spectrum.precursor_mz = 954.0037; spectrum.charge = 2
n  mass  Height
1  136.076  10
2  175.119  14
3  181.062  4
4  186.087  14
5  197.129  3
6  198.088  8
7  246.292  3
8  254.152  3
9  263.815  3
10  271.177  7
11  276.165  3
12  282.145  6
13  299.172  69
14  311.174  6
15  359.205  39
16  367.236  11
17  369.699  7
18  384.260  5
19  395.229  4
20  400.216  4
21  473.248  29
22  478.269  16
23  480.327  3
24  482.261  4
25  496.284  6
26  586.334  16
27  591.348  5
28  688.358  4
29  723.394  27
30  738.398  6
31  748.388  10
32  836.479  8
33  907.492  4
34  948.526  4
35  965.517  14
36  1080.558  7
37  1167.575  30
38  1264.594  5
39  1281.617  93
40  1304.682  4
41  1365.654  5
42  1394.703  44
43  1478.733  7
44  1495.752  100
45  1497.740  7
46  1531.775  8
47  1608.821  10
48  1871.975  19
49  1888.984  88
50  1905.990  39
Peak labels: 175.119 -> y1, 359.205 -> y3, 473.248 -> y4, 586.334 -> y5, 723.394 -> y6, 836.479 -> y7, 965.517 -> y8, 1080.558 -> y9, 1167.575 -> y10, 1281.617 -> y11, 1394.703 -> y12, 1495.752 -> y13, 748.388 -> y13^2+, 1608.821 -> y14, 186.087 -> b2, 299.172 -> b3, 1264.594 -> y11-NH3, 1478.733 -> y13-NH3, 282.145 -> b3-NH3, 395.229 -> b4-NH3, 496.284 -> b5-NH3, 1531.775 -> b14-NH3, 271.177 -> a3
Rank 1: QGLITINSDELHINPSR (99%)
PTMs: none; Chemical formula: C81H135N25O28; Monoisotopic mass: 1905.9908 Da; Matched intensity: 67%; Cleavages seen: 14 of 16; From protein: Glycerol-3-phosphate acyltransferase (plsB, A0A7H8UAJ0); Location: 676-692; Organism: Enterobacter cloacae; Residues whose order the peaks leave open: Q1-G2, P15-S16

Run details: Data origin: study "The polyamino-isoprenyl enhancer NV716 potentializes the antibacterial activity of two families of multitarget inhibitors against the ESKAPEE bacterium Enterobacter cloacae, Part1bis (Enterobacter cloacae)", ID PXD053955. The sample was taken from Enterobacter cloacae. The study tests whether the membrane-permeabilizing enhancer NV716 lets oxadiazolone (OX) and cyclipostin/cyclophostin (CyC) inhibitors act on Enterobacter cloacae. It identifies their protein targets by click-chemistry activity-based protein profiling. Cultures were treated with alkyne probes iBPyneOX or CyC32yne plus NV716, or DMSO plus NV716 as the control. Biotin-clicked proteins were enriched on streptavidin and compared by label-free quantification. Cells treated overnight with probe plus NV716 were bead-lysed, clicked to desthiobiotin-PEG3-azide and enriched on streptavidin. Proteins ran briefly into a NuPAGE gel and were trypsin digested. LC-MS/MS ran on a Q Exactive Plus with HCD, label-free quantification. The sample: strain: ATCC 23355; material: cell lysate; extract: streptavidin enrichment of click-labelled proteins. The proteins were cleaved with trypsin. Acquisition instrument: Q Exactive Plus. The software merged each recognised isotope cluster into one peak at charge 1.